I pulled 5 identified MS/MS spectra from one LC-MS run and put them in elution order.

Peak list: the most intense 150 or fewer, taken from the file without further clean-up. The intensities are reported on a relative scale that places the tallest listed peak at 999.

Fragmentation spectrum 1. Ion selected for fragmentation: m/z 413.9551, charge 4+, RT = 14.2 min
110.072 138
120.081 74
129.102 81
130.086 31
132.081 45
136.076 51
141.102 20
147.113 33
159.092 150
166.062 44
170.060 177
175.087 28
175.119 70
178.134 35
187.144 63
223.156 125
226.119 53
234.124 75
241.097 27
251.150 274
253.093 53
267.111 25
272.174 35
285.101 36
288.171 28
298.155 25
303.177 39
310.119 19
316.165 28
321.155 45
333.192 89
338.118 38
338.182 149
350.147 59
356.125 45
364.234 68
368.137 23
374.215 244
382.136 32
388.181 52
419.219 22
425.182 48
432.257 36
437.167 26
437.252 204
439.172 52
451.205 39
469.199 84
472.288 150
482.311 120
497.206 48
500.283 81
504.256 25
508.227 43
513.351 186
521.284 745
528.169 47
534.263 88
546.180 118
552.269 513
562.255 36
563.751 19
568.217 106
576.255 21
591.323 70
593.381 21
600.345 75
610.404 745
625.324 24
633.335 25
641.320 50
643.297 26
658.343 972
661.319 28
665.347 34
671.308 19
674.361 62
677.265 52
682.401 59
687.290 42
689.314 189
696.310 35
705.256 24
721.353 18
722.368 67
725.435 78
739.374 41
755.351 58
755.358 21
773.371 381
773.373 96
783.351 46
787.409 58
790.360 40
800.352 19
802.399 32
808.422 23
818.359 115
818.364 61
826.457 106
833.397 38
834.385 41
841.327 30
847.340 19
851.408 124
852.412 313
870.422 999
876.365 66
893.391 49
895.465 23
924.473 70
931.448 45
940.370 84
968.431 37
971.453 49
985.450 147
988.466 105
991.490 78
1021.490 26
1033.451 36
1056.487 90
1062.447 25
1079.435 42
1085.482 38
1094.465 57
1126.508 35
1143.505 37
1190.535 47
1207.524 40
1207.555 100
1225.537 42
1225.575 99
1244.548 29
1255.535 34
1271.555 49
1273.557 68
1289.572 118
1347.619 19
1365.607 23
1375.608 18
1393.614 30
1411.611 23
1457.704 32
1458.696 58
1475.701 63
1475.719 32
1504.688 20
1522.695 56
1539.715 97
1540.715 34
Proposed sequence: LHLWDHEM[Oxidation]NKWK 90%
Calculated monoisotopic mass: 1651.7929 Da
Precursor error: -1.0 ppm
Cleavages seen: 9 of 11
From protein: Exostosin-2 (EXT2, Q93063)
Ions assigned:
110.072  H immonium
129.102  y1-H2O
130.086  y1-NH3
147.113  y1
159.092  W immonium
223.156  a2
251.150  b2
288.171  y4^2
316.165  y2-NH3
333.192  y2
364.234  b3
665.347  b5
722.368  y5
787.409  y6-CH4SO
802.399  b6
833.397  y6-H2O
834.385  y6-NH3
851.408  y6
924.473  y7-CH4SO
931.448  b7
988.466  y7
1085.482  y8-H2O
1225.575  y9-CH4SO
1271.555  y9-H2O
1289.572  y9
1475.719  y11-CH4SO
1522.695  y11-NH3
1539.715  y11
1540.715  y11+i
Probable co-eluting peptide: WADPDHFAQR/3 at m/z 414.86, with y1 175.119, y2 303.177, y3 374.215, y4 521.284, y5 658.343, y6 773.371, y7 870.422, y8 985.450, y9 1056.487

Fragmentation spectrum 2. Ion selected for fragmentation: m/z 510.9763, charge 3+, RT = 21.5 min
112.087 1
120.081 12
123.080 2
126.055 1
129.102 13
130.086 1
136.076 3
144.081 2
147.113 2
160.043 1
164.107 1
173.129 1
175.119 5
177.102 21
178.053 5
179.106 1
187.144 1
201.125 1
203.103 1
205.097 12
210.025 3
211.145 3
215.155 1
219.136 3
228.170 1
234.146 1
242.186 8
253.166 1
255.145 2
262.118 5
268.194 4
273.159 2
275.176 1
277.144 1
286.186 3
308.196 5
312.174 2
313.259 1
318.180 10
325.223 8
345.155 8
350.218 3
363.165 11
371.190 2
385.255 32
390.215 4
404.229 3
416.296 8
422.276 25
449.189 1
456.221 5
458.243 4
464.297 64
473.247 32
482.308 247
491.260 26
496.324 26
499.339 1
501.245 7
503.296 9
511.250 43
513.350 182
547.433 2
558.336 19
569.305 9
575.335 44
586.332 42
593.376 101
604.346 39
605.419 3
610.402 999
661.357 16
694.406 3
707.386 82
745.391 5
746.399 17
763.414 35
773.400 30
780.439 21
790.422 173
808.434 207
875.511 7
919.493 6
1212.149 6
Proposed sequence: GFLKFNTIPPLRK 90%
Calculated monoisotopic mass: 1529.9082 Da
Precursor error: -0.7 ppm
Cleavages seen: 8 of 12
From protein: Exostosin-1 (EXT1, Q16394)
Ions assigned:
112.087  R-NH3 immonium
120.081  F immonium
129.102  y1-H2O
130.086  y1-NH3
147.113  y1
177.102  a2
205.097  b2
211.145  int. IP
242.186  int. LK
262.118  int. FN
286.186  y2-NH3
308.196  int. IPP
318.180  b3
345.155  int. FNT-H2O
363.165  int. FNT
390.215  int. KFN
416.296  y3
464.297  int. PPLR
491.260  int. KFNT
496.324  y4-NH3
503.296  int. LKFN
513.350  y4
575.335  b5-H2O
593.376  y5-NH3
610.402  y5
707.386  b6
780.439  a7
790.422  b7-H2O
808.434  b7

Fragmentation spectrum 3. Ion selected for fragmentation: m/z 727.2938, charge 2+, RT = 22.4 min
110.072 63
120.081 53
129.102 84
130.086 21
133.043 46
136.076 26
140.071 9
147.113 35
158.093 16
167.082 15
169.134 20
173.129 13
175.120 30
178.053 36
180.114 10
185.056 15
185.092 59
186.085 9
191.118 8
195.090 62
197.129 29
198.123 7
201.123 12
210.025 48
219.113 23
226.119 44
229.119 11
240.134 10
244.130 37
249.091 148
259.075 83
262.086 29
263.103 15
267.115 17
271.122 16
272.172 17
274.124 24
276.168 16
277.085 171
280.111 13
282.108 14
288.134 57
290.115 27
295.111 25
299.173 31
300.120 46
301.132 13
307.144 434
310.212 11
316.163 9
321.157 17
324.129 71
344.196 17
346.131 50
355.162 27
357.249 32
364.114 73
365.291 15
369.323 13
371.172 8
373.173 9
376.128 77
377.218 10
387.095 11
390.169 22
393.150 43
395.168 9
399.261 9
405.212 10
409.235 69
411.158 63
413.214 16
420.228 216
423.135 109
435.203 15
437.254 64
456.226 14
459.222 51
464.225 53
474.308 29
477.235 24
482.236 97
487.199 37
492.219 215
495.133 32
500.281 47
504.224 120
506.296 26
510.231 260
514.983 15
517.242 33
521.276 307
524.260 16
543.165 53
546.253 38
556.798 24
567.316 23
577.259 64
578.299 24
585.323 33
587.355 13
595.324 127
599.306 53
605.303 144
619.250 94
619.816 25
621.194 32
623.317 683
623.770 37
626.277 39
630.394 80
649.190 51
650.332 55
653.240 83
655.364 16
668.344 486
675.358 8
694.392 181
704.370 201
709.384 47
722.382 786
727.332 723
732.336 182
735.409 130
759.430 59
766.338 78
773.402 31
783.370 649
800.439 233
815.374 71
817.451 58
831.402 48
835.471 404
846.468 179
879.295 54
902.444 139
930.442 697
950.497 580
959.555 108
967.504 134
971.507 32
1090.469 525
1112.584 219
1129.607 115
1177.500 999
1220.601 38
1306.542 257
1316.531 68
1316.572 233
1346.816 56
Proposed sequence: M[Oxidation]ESC[Carbamidomethyl]FDFTLC[Carbamidomethyl]K 99%
Calculated monoisotopic mass: 1452.5724 Da
Precursor error: +0.5 ppm
Cleavages seen: 10 of 10
From protein: Exostosin-1 (EXT1, Q16394)
Ions assigned:
120.081  F immonium
129.102  y1-H2O
130.086  y1-NH3
133.043  C(cam) immonium
147.113  y1
249.091  a2
259.075  b2-H2O
277.085  b2
290.115  y2-NH3
300.120  b3-CH4SO
307.144  y2
364.114  b3
420.228  y3
423.135  int. C[Carbamidomethyl]FD
477.235  int. DFTL
521.276  y4
650.332  y5-H2O
668.344  y5
766.338  y6-NH3
783.370  y6
930.442  y7
1090.469  y8
1177.500  y9
1306.542  y10

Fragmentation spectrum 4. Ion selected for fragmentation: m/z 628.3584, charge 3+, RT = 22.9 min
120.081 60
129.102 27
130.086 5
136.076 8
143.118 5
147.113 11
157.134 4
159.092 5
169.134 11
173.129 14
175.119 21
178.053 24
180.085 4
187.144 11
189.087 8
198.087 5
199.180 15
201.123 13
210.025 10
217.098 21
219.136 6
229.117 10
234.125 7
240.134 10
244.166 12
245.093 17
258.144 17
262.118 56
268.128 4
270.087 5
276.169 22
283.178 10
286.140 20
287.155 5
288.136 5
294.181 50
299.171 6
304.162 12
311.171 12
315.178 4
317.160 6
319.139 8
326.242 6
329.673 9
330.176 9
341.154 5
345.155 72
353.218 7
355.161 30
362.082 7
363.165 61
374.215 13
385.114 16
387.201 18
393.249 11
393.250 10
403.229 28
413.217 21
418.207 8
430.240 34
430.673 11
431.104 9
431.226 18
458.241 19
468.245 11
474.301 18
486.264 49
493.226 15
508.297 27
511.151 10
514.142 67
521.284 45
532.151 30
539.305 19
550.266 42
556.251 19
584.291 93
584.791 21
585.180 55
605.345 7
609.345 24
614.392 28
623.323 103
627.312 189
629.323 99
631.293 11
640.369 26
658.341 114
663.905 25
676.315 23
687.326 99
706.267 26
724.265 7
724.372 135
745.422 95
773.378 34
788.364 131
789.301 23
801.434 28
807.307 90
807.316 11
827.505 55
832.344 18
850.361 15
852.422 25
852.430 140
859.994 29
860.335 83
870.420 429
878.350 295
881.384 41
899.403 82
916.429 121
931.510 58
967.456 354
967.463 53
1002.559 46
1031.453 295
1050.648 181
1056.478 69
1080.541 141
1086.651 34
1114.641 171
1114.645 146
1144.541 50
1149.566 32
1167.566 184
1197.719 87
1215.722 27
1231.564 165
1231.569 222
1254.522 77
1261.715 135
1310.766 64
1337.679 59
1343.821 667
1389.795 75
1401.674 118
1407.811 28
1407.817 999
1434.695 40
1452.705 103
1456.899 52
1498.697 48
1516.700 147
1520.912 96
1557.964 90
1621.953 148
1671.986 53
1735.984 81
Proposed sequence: FNTIPPLRKYM[Oxidation]LVFK 90%
Calculated monoisotopic mass: 1882.0539 Da
Precursor error: -0.3 ppm
Cleavages seen: 8 of 14
From protein: Exostosin-1 (EXT1, Q16394)
Ions assigned:
120.081  F immonium
129.102  y1-H2O
130.086  y1-NH3
136.076  Y immonium
147.113  y1
234.125  a2
245.093  b2-NH3
262.118  b2
276.169  y2-H2O
294.181  y2
345.155  b3-H2O
363.165  b3
393.250  y3
458.241  b4-H2O
859.994  y14-NH3^2
1310.766  y10
1343.821  y11-CH4SO
1407.817  y11
1456.899  y12-CH4SO
1520.912  y12
1621.953  y13
1671.986  y14-CH4SO
1735.984  y14

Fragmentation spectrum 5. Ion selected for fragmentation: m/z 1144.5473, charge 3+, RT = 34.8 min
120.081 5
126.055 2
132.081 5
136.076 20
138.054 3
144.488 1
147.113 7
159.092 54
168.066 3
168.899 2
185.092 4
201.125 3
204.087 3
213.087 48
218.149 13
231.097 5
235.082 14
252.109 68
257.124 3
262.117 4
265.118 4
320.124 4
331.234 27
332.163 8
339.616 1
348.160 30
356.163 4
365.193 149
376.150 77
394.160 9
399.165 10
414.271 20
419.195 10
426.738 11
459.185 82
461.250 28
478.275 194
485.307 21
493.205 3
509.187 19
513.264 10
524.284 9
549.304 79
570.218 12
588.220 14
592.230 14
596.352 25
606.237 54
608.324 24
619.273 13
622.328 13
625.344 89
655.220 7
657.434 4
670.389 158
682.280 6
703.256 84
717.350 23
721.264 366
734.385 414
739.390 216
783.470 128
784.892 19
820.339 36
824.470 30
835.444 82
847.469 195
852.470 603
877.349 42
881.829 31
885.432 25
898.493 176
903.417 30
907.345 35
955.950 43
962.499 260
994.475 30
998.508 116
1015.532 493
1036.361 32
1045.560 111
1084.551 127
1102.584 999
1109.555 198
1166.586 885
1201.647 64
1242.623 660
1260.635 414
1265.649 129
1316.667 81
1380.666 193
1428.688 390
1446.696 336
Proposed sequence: NHLIFNLYSGTWPDYTEDVGFDIGQAM[Oxidation]LAK 98%
Calculated monoisotopic mass: 3430.6180 Da
Precursor error: +0.6 ppm
Cleavages seen: 20 of 29
From protein: Exostosin-1 (EXT1, Q16394)
Ions assigned:
120.081  F immonium
136.076  Y immonium
147.113  y1
159.092  W immonium
185.092  int. PD-CO
201.125  y2-NH3
213.087  int. PD
218.149  y2
231.097  int. TE
235.082  b2-NH3
252.109  b2
257.124  int. GQA
262.117  int. FN
265.118  int. YT
320.124  int. GFD
331.234  y3
332.163  int. AM[Oxidation]L
365.193  b3
376.150  int. PDY
394.160  int. YTE
399.165  int. WPD
414.271  y4-CH4SO
419.195  int. DVGF
426.738  b7^2
461.250  b4-NH3
478.275  b4
485.307  y5-CH4SO
509.187  int. DYTE
549.304  y5
606.237  int. PDYTE
608.324  b5-NH3
625.344  b5
670.389  y7-CH4SO
717.350  y7-NH3
721.264  int. PDYTED
734.385  y7
739.390  b6
783.470  y8-CH4SO
835.444  b7-NH3
847.469  y8
852.470  b7
898.493  y9-CH4SO
962.499  y9
998.508  b8-NH3
1015.532  b8
1045.560  y10-CH4SO
1084.551  b9-H2O
1102.584  y11-CH4SO
1109.555  y10
1166.586  y11
1201.647  y12-CH4SO
1242.623  b11-H2O
1260.635  b11
1265.649  y12
1380.666  y13
1428.688  b12-H2O
1446.696  b12

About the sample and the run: Material from Homo sapiens was analysed. Conditions of this sample: strain: FreeStyle 293-F; material: purified recombinant protein complex (EXT1-EXT2); genotype: co-expression of N-terminally truncated EXT1 and EXT2 (His-tagged, secreted); extract: in-gel trypsin digest. Digestion: trypsin. These spectra were measured on Q Exactive.